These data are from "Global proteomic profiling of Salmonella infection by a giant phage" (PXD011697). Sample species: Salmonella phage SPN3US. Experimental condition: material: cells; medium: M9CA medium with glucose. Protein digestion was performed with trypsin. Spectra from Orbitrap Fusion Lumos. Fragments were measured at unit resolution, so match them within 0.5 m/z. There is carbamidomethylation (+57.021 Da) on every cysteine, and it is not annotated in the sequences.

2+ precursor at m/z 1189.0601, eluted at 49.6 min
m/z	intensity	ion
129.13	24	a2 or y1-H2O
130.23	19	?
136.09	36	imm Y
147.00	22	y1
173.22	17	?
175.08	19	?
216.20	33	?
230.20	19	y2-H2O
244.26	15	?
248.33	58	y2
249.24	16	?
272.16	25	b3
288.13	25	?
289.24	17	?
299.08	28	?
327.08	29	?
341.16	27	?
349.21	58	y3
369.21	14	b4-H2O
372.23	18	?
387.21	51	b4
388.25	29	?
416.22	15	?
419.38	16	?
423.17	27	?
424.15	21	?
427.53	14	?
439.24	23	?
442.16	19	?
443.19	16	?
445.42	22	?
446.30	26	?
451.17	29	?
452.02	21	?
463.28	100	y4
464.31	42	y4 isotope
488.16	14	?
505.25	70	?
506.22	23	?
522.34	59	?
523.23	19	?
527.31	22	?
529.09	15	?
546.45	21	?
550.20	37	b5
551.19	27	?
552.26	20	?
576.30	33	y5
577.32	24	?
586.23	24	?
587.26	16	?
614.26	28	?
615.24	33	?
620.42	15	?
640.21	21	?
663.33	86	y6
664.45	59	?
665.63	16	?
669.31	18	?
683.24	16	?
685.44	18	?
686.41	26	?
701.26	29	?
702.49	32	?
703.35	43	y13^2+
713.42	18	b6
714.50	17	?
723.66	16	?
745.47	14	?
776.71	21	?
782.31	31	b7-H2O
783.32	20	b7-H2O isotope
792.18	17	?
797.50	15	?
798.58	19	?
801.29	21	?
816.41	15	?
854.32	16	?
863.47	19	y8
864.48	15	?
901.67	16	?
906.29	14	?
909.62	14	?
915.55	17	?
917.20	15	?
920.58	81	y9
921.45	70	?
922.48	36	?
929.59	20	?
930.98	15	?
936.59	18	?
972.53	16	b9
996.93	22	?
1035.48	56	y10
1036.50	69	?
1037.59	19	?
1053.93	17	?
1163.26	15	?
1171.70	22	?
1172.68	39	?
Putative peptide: VGDDYYSATQNKDGSISINTTK, 99%
Explained intensity: 33%